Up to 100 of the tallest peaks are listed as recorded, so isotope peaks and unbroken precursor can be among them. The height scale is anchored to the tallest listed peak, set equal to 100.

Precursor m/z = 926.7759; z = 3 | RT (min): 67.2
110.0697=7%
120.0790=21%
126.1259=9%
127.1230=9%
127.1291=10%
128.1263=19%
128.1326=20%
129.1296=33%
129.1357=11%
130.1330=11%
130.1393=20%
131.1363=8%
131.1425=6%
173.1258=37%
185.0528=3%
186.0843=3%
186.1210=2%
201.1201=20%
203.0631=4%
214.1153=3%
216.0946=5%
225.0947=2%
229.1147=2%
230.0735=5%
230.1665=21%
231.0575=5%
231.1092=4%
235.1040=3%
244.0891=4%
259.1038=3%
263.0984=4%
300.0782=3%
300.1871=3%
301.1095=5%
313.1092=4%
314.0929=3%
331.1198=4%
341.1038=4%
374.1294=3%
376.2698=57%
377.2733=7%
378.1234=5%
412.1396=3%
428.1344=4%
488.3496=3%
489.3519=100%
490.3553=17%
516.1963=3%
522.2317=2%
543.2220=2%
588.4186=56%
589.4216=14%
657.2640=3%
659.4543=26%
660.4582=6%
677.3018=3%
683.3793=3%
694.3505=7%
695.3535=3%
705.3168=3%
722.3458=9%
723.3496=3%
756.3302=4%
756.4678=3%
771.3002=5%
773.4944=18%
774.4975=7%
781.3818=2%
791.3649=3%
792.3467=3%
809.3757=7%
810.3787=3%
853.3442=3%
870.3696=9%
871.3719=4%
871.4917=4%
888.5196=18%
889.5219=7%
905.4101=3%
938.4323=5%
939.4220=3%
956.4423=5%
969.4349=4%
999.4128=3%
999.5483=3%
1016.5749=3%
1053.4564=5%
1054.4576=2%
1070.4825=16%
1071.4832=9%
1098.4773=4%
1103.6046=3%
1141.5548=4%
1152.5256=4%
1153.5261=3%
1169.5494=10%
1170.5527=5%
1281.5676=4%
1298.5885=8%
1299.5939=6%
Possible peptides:
1. SIVNNGHSFNVEFDDSQDNAVLK[+229.1629] - 99%
Molecular formula: C117[13C]4H185N32[15N]O42
Monoisotopic mass: 2777.3459 Da
Cleavages seen: 16 of 22
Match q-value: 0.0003
Stretches of unproven order: S1-I2, N4-H7, F13-D15
Assigned peaks:
489.3519 → y2
376.2698 → y1
588.4186 → y3
173.1258 → a2
129.1296 → reporter ion
659.4543 → y4
230.1665 → whole tag
120.0790 → F immonium
130.1393 → reporter ion
201.1201 → b2
128.1326 → reporter ion
128.1263 → reporter ion
773.4944 → y5
888.5196 → y6
490.3553 → y2 isotope
1070.4825 → b10
589.4216 → y3 isotope
129.1357 → reporter ion
130.1330 → reporter ion
127.1291 → reporter ion
1169.5494 → b11
1071.4832 → b10 isotope
127.1230 → reporter ion
126.1259 → reporter ion
722.3458 → b7
1298.5885 → b12
131.1363 → reporter ion
694.3505 → a7
110.0697 → H immonium
377.2733 → y1 isotope
889.5219 → y6 isotope
809.3757 → b8
774.4975 → y5 isotope
660.4582 → y4 isotope
1299.5939 → b12 isotope
131.1425 → reporter ion
1170.5527 → b11 isotope
301.1095 → int(DNA)
216.0946 → int(SQ)
1053.4564 → b10-NH3
956.4423 → b9
938.4323 → b9-H2O
231.0575 → int(DD)
378.1234 → int(FDD)
230.0735 → int(DN)
871.4917 → y6-NH3
331.1198 → int(DSQ)
263.0984 → int(FD)
1281.5676 → b12-NH3
313.1092 → int(DSQ-H2O)
203.0631 → int(DS)
1152.5256 → b11-NH3
244.0891 → int(QD)
1141.5548 → a11
214.1153 → int(VN)
999.5483 → y7-NH3
756.4678 → y5-NH3
1016.5749 → y7
300.1871 → b3
185.0528 → int(DS-H2O)
723.3496 → b7 isotope
791.3649 → b8-H2O
235.1040 → int(SF)
186.0843 → int(NA)
1103.6046 → y8
939.4220 → b9-NH3
1153.5261 → b11-NH3 isotope
695.3535 → a7 isotope
810.3787 → b8 isotope
705.3168 → b7-NH3
792.3467 → b8-NH3
225.0947 → int(HS)
1054.4576 → b10-NH3 isotope
781.3818 → a8
229.1147 → int(VE)
186.1210 → int(VN-CO)

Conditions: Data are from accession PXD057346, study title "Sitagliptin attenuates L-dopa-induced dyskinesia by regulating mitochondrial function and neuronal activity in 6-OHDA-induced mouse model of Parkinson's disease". Organism: Mus musculus. Sample details: run type: fraction series; material: striatum; mixed conditions: vehicle + L-dopa and sitagliptin + L-dopa; fraction: fraction 05. Enzyme: trypsin. Data were collected with HCD fragmentation on Orbitrap Exploris 240.